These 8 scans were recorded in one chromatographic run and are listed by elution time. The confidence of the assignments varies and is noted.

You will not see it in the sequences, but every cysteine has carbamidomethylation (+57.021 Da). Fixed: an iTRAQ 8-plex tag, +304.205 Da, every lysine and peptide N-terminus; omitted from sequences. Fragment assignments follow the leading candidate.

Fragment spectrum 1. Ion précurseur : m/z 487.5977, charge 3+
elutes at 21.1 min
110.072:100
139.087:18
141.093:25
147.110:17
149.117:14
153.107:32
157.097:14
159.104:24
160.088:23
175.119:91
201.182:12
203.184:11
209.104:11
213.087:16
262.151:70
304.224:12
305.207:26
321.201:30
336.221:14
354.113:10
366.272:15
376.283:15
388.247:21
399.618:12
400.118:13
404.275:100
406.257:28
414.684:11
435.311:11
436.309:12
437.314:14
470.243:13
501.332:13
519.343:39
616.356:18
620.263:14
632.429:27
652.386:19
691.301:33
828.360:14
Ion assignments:
175.119  y1 +R
262.151  y2 +S
620.263  y5 +END
691.301  y6 +A
828.360  y7 +H
414.684  y7^2+
406.257  b1 +T
519.343  b2 +I
632.429  b3 +I
501.332  b2-18
209.104  int. HA
110.072  immonium H
Top candidate: TIIHAENDSR as its M+1 isotope, probability 0.99
PTMs: only the fixed ones | Theoretical neutral mass: 1458.7734 Da | Matched intensity: 45% | Cleavages seen: 7 of 9 | Protein's organism: Penaeus vannamei | Precursor neutral mass: 1459.771 Da (M+1 peak)

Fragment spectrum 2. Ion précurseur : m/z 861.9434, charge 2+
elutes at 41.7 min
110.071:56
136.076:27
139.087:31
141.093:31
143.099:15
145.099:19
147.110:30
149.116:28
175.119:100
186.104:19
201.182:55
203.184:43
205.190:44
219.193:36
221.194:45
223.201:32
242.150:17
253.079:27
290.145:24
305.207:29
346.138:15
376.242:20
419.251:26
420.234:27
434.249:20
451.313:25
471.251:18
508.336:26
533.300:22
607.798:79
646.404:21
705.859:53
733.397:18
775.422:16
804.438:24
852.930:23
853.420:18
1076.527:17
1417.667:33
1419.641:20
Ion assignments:
175.119  y1 +R
290.145  y2 +D
419.251  b1 +N
533.300  b2 +N
775.422  b4 +LE
852.930  precursor-17^2+
Top candidate: NNLEMVANLEDR as its M+1 isotope, probability 0.75
Precursor neutral mass: 1721.872 Da (M+1 peak)

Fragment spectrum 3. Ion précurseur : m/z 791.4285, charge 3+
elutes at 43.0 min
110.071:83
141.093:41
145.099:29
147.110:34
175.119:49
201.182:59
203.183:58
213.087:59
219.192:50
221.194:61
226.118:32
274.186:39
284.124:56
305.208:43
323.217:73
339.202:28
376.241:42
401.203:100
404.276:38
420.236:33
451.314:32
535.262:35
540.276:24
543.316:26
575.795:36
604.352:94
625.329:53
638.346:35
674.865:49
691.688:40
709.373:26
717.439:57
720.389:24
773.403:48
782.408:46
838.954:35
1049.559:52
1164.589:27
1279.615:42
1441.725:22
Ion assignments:
401.203  y4
404.276  b1 +V
540.276  b7^2+
575.795  b8^2+ +A
625.329  b9^2+ +V
674.865  b10^2+ +V
782.408  b12^2+ +SQ
838.954  b13^2+ +L
709.373  b11-18^2+
773.403  b12-18^2+
284.124  int. PDA
110.071  immonium H
Top candidate: VTDHQGHAVVSQLVPVPDAV, probability 0.90
PTMs: only the fixed ones | Theoretical neutral mass: 2371.2803 Da | Matched intensity: 33% | Cleavages seen: 8 of 19 | Protein's organism: Penaeus vannamei | Precursor neutral mass: 2371.264 Da

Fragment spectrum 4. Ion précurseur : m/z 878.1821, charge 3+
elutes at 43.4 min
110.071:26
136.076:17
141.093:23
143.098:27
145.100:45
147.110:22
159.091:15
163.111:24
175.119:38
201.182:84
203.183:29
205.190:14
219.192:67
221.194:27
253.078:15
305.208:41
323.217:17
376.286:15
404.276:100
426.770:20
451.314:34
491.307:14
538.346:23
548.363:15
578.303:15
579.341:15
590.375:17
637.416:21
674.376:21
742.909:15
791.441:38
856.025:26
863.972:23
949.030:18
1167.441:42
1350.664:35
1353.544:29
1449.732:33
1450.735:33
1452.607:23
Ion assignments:
451.314  y1 +K
538.346  y2 +S
637.416  y3 +V
578.303  b3 +SAD
579.341  b5^2+ +FK
742.909  b8^2+ +PTE
863.972  b10^2+ +IE
949.030  b12^2+ +VA
Top candidate: SADFKPTEIEVAVVSK, probability 0.90
PTMs: only the fixed ones | Theoretical neutral mass: 2631.5251 Da | Matched intensity: 14% | Cleavages seen: 8 of 15 | Precursor neutral mass: 2631.524 Da

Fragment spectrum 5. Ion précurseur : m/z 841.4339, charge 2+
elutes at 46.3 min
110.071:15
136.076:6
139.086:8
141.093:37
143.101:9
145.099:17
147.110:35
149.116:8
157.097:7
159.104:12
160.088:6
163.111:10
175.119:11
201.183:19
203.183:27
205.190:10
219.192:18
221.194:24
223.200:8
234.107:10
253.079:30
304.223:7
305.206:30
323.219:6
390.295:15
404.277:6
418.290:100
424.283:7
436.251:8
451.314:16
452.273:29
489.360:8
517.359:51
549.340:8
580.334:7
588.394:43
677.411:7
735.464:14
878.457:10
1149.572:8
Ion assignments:
234.107  y2 +TN
436.251  b1 +M
549.340  b2 +I
878.457  b5 +VDD
1149.572  b8 +VGD
Top candidate: MIVDDVGDVTVTN, probability 0.75
Precursor neutral mass: 1680.853 Da

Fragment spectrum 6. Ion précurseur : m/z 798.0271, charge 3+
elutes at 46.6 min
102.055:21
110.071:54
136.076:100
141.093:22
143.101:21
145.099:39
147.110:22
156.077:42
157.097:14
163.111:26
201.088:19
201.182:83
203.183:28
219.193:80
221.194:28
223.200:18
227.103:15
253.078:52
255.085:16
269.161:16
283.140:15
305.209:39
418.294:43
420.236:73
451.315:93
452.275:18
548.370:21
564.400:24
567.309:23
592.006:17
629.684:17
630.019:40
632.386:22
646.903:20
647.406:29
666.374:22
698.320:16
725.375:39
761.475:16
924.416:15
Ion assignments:
156.077  y1 +H
269.161  y2 +L
698.320  y6
924.416  y8 +PE
452.275  b1 +F
725.375  b4 +SGE
102.055  immonium E
110.071  immonium H
136.076  immonium Y
305.209  cleaved tag
Top candidate: FSGEYGTGYDSPEGEGWLH, probability 0.85
PTMs: only the fixed ones | Theoretical neutral mass: 2391.0598 Da | Matched intensity: 27% | Cleavages seen: 6 of 18 | Protein's organism: Penaeus vannamei | Precursor neutral mass: 2391.059 Da

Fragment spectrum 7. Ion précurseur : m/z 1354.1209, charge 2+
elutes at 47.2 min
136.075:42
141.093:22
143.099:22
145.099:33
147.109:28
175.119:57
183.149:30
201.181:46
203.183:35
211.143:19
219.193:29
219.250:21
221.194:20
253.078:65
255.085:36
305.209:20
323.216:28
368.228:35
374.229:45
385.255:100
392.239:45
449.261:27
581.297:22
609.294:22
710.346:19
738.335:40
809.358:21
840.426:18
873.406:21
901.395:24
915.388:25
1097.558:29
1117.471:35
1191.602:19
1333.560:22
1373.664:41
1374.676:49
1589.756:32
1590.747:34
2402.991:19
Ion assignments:
175.119  y1 +R
385.255  y3 +PL
840.426  y6 +YYE
1097.558  y9 +SGL
1373.664  y11 +FE
1589.756  y13 +TD
392.239  b1 +S
449.261  b2 +G
609.294  b3 +C
738.335  b4 +E
901.395  b5 +Y
1117.471  b7 +TD
1333.560  b9 +TD
368.228  y3-17
581.297  a3
710.346  a4
873.406  a5
183.149  int. PL-28
211.143  int. PL
136.075  immonium Y
305.209  cleaved tag
1374.676  y11 isotope
1590.747  y13 isotope
Top candidate: SGCEYTDTDFESGLYYEPLR as its M+1 isotope, probability 0.99
PTMs: only the fixed ones | Theoretical neutral mass: 2705.2110 Da | Matched intensity: 60% | Cleavages seen: 11 of 19 | Protein's organism: Penaeus vannamei | Precursor neutral mass: 2706.227 Da (M+1 peak)

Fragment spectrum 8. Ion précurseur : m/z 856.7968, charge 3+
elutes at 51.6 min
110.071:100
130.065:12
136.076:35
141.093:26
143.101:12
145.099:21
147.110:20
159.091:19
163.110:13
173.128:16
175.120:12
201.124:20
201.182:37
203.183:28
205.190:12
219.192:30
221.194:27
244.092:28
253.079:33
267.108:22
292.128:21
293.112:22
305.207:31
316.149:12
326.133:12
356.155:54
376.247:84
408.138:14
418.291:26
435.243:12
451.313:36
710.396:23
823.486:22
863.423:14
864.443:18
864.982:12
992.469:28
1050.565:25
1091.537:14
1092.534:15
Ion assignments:
356.155  y3 +HEA
376.247  b1 +A
1050.565  b17^2+
316.149  int. ESV
110.071  immonium H
Top candidate: APEVLFRPDLIGDESVGIHEA, probability 0.30 or AAFRAVGEFVPM[Oxidation]GGQGGVVSRR, probability 0.25
Precursor neutral mass: 2567.369 Da

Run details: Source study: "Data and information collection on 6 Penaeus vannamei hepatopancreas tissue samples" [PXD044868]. The specimen is from Penaeus vannamei. Protein cleavage by trypsin. Instrument: Q Exactive HF.